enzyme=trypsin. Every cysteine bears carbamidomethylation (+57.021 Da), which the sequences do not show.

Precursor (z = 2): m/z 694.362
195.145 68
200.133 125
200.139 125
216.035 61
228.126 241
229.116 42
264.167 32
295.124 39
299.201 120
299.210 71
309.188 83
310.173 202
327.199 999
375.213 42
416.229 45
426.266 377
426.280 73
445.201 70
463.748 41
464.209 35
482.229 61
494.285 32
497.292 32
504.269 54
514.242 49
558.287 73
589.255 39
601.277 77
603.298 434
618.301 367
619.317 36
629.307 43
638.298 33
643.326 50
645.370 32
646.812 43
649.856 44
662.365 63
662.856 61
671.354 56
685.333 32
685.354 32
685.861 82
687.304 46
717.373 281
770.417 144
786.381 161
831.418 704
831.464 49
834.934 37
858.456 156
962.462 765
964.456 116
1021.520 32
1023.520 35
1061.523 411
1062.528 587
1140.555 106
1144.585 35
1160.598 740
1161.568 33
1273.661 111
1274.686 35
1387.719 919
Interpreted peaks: y4 at 504.27, y5 at 618.30, y6 at 717.37, y7 at 831.42, y8 at 962.46, y9 at 1061.52, y10 at 1160.60, y11 at 1273.66, b3 at 327.20, b4 at 426.27, b6 at 671.35, b7 at 770.42, y5-NH3 at 601.28, b3-H2O at 309.19, b3-NH3 at 310.17, a2 at 200.14, a3 at 299.21, p-H2O^2 at 685.35, p-NH3^2 at 685.86, p at 1387.72, internal EV at 229.12
First choice: NIVVMNVNEVEK (confidence 0.50) / NLVVMNVNEVEK (confidence 0.50)
The I/L forms fit the peaks equally well.
Neutral mass: 1386.709 Da